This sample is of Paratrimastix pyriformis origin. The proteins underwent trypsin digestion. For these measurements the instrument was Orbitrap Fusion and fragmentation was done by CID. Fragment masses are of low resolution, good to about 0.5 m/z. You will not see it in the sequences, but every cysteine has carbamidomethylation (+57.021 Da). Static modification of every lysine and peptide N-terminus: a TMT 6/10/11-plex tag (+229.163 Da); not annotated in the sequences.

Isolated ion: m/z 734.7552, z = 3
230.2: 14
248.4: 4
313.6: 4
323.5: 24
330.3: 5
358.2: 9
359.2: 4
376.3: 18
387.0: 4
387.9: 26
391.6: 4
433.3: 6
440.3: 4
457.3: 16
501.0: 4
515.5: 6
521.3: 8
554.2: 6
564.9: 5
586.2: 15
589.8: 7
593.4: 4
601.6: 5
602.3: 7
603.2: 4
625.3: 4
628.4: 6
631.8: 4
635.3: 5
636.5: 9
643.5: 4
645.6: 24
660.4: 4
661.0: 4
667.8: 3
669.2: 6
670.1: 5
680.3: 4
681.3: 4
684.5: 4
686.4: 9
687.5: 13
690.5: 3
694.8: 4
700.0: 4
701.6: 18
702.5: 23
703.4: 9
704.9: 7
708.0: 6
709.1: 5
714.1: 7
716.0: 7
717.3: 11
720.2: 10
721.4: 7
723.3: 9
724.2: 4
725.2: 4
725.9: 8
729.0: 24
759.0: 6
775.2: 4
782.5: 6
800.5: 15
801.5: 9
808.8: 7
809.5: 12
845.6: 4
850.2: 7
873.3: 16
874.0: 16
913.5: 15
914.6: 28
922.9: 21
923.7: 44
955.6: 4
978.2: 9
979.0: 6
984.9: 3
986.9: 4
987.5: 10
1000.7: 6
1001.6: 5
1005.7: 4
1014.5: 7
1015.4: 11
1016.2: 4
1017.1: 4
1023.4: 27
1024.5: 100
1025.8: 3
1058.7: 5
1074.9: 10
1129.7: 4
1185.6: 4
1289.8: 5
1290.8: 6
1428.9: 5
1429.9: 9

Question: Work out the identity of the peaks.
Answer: 376.3 [y1 +K] | 323.5 [y3²⁺ +IR] | 387.9 [y4²⁺ +E] | 1289.8 [y11] | 873.3 [y15²⁺] | 922.9 [y16²⁺ +V] | 358.2 [b1 +Q] | 457.3 [b2 +V] | 586.2 [b3 +E] | 687.5 [b4 +T] | 800.5 [b5 +L] | 913.5 [b6 +I] | 1000.7 [b7 +S] | 1428.9 [b13] | 636.5 [y11-H2O²⁺] | 440.3 [b2-NH3] | 782.5 [b5-H2O] | 330.3 [a1] | 645.6 [y3 or y11²⁺] | 729.0 [p-H2O³⁺] | 801.5 [b5 M+1]

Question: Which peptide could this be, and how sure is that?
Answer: QVETLISGAGGADEIRK
Conf.: 99%